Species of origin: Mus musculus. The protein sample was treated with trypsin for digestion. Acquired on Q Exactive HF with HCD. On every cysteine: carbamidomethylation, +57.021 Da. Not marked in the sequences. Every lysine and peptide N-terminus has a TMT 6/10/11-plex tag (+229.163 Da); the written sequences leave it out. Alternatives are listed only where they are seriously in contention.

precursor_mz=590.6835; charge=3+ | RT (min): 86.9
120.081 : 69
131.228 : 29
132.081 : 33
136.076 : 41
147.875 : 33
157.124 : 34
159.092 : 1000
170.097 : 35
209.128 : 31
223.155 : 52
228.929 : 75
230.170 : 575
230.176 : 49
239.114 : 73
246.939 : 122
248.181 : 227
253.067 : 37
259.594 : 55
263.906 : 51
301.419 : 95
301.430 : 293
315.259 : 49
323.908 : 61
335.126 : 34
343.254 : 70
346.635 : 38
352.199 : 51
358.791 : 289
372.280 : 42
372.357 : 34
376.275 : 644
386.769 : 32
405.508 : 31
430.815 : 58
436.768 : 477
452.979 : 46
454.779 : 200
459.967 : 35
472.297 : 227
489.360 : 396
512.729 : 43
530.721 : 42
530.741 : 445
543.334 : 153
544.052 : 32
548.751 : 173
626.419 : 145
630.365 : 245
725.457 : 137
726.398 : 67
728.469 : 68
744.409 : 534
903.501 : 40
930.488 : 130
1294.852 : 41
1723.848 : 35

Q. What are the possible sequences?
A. LEASNWLTHIK (prob. 99%)

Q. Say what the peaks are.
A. 159.092 is Imm-W, 230.170 is tag ion, 239.114 is int. TH, 315.259 is a1+, 343.254 is b1+, 352.199 is int. LTH, 376.275 is y1+, 472.297 is b2+, 489.360 is y2+, 543.334 is b3+, 626.419 is y3+, 630.365 is b4+, 726.398 is b5-H2O+, 744.409 is b5+, 930.488 is b6+

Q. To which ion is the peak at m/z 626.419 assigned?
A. Ion: y3+. m/z: 626.419. Corresponds to the last 3 residues (HIK), charge 1+.

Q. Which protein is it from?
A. Myotubularin-related protein 9 (Mtmr9, Q9Z2D0), residues 299 to 309.

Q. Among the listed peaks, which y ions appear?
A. y1, y2 and y3.

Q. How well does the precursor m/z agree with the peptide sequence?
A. From the calculated m/z, 590.6820, an error of +2.6 ppm follows.